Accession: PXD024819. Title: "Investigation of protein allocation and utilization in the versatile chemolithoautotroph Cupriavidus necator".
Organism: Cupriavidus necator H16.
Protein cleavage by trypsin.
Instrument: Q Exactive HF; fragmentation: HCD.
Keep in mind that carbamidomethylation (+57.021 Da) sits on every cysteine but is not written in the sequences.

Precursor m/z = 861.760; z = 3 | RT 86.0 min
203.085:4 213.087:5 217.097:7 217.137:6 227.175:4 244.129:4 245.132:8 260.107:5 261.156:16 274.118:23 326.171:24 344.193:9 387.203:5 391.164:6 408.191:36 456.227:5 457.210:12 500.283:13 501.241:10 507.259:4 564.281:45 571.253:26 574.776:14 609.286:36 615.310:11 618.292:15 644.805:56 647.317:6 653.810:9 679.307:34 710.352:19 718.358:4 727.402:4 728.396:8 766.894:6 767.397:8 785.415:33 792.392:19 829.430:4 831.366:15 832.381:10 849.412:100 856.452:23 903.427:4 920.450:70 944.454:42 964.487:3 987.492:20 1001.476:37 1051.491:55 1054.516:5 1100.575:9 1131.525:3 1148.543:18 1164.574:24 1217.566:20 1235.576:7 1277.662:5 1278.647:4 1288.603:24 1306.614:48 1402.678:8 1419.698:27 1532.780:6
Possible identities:
- DPLMNPYLGFSALLMAGLDGVM[Oxidation]NK (moderate)
- PDLMNPYLGFSALLMAGLDGVM[Oxidation]NK (very low)
Marked peaks (first sequence):
  203.085 int(MA)
  213.087 b2
  217.137 int(LM-CO)
  227.175 int(LL)
  244.129 y2-NH3
  245.132 int(LM)
  260.107 int(MAG)
  261.156 y2
  326.171 b3
  344.193 y3-CH4SO
  391.164 y3-NH3
  408.191 y3
  456.227 int(PLMN)
  457.210 b4
  500.283 y5-CH4SO
  507.259 y4
  564.281 y5
  571.253 b5
  615.310 y6-CH4SO
  679.307 y6
  728.396 y7-CH4SO
  785.415 y8-CH4SO
  792.392 y7
  831.366 b7
  832.381 y8-NH3
  849.412 y8
  856.452 y9-CH4SO
  903.427 y9-NH3
  920.450 y9
  944.454 b8
  987.492 y10-CH4SO
  1001.476 b9
  1051.491 y10
  1100.575 y11-CH4SO
  1131.525 b10-NH3
  1148.543 b10
  1164.574 y11
  1217.566 b11-H2O
  1235.576 b11
  1277.662 y12
  1288.603 b12-H2O
  1306.614 b12
  1402.678 b13-NH3
  1419.698 b13
  1532.780 b14